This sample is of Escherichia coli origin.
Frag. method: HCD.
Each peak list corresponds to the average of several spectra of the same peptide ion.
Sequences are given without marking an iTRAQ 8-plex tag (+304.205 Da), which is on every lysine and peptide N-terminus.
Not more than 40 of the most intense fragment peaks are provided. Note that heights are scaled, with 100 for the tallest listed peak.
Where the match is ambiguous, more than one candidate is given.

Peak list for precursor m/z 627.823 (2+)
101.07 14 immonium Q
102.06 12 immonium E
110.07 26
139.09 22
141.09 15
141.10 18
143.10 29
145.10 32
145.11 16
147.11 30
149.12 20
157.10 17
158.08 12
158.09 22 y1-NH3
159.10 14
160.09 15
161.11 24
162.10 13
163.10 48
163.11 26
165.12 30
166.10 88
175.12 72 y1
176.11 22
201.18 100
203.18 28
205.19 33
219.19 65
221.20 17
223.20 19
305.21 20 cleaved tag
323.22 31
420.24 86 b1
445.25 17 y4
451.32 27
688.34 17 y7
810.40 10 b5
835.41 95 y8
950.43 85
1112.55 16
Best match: N[+0.9840]FGGEQAAR [secure]
Modified residues: deamidation on N1; Explained intensity: 28%; Bond coverage: 4 of 8; Protein: Succinate dehydrogenase flavoprotein subunit (sdhA, P0AC41); Position in protein: 125-133; Protein's organism: Escherichia coli; Stretches of unproven order: G3-E5, Q6-A8